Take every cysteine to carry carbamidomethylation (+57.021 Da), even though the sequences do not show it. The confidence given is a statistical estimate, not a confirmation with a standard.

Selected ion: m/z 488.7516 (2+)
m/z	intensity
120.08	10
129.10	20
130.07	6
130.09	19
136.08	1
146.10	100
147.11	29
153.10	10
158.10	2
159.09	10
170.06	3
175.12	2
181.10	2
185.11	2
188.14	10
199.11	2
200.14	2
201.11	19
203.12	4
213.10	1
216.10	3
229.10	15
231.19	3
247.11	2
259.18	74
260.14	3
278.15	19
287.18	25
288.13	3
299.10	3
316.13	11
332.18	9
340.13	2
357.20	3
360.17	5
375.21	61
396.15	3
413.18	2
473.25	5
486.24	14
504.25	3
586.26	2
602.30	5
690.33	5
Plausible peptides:
#1 [+26.0157]-LFWEPMK, probability 90%
Modified residues: an acetaldehyde adduct on the N-terminus; Precursor mass error: -0.2 ppm; Share of listed intensity explained: 67%; Bonds covered: 5 of 6; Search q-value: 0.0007; Measured neutral mass: 975.489 Da; Residues the ladder does not order: L1-F2
Annotated peaks:
mz,ion
147.11,y1
278.15,y2
375.21,y3
504.25,y4
690.33,y5
287.18,b2
473.25,b3
602.30,b4
129.10,y1-H2O
130.09,y1-NH3
260.14,y2-H2O
357.20,y3-H2O
486.24,y4-H2O
259.18,a2
201.11,PM-CO internal
229.10,PM internal
288.13,WE-CO internal
316.13,WE internal
413.18,WEP internal
120.08,Imm-F
159.09,Imm-W

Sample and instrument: The proteins had been digested by trypsin. Instrument = Q Exactive.